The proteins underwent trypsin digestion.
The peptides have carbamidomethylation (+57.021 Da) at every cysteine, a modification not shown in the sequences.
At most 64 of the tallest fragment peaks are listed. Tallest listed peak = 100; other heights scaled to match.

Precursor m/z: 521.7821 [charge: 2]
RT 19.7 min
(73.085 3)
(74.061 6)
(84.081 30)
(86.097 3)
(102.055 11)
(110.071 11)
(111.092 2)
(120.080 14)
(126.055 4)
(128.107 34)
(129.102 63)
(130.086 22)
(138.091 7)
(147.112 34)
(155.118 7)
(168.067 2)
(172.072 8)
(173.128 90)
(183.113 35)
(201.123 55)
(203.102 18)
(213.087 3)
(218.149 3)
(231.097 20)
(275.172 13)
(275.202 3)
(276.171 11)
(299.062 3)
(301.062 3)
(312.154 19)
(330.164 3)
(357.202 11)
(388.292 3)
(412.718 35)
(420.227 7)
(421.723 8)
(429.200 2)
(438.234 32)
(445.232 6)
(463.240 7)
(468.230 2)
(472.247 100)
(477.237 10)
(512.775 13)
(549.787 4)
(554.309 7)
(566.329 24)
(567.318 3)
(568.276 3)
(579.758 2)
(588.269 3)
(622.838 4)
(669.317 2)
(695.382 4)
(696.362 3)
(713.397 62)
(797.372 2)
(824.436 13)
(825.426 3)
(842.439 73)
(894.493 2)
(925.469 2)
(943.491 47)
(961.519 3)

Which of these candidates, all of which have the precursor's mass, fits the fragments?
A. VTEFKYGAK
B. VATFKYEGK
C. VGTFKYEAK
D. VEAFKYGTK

VTEFKYGAK, listed as A.

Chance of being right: 99%
Assignments: 472.247 is y8^2, 173.128 is a2, 842.439 is y7, 129.102 is y1-H2O, 713.397 is y6, 201.123 is b2, 943.491 is y8, 412.718 is y7-H2O^2, 183.113 is b2-H2O, 147.112 is y1, 438.234 is y4, 84.081 is Imm-K-NH3, 566.329 is y5, 130.086 is y1-NH3, 231.097 is internal TE, 312.154 is b3-H2O, 203.102 is internal TE-CO, 120.080 is Imm-F, 275.172 is y3, 824.436 is y7-H2O, 512.775 is p-H2O^2, 357.202 is y6^2, 276.171 is internal FK, 102.055 is Imm-E, 477.237 is b4, 421.723 is y7^2, 420.227 is y4-H2O, 463.240 is y8-H2O^2, 74.061 is Imm-T, 213.087 is internal TE-H2O, 330.164 is b3, 218.149 is y2, 568.276 is internal EFKY, 925.469 is y8-H2O